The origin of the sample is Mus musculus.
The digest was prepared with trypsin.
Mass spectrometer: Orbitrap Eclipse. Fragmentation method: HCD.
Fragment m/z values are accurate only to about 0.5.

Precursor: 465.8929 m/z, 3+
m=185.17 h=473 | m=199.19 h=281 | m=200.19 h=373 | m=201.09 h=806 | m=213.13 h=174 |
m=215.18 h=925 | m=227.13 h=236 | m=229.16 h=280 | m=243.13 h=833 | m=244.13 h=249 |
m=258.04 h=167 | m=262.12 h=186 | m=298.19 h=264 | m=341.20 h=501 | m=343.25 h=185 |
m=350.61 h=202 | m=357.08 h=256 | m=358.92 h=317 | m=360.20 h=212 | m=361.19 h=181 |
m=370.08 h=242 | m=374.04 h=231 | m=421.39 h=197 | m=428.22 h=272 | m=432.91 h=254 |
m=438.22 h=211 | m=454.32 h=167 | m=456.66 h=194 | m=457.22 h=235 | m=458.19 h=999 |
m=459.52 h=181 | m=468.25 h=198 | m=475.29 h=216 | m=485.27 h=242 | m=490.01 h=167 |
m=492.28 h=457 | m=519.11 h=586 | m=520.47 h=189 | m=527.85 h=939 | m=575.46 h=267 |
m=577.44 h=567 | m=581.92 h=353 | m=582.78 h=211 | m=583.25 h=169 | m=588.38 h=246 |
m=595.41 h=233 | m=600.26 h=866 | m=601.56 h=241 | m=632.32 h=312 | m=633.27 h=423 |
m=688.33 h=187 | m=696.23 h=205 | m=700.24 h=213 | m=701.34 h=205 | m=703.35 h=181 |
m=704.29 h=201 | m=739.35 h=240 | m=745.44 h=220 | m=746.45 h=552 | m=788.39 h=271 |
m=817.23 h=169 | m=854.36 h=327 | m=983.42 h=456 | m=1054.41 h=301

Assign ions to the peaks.
361.19 = y2, 458.19 = y3, 595.41 = y4, 298.19 = y4++, 739.35 = y6, 370.08 = y6++, 854.36 = y7, 983.42 = y8, 492.28 = y8++, 1054.41 = y9, 527.85 = y9++, 577.44 = y10++, 243.13 = b2, 215.18 = a2

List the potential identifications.
1. LEVAEDSGHPWR | very strong, 99%

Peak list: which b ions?
b2.